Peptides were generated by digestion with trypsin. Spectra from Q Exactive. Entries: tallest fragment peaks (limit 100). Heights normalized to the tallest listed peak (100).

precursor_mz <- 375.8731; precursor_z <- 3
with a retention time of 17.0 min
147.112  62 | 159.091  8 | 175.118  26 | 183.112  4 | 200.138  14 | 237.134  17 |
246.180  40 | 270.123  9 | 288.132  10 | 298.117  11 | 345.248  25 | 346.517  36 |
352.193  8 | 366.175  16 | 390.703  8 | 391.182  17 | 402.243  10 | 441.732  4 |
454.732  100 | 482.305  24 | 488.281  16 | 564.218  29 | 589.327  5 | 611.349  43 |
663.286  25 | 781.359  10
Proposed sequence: AKEWEHVVK
Probability correct: 0.99
Modified residues: none; Molecular formula: C52H80N14O14; Explained intensity: 69%; Bonds covered: 7 of 8
Fragment ions: 147.112 = y1+, 246.180 = y2+, 345.248 = y3+, 482.305 = y4+, 611.349 = y5+, 352.193 = y8+++, 200.138 = b2+, 781.359 = b6+, 391.182 = b6++, 390.703 = y6-NH3++, 454.732 = y7-H2O++, 183.112 = b2-NH3+, 237.134 = int. HV, 366.175 = int. EHV, 159.091 = imm. W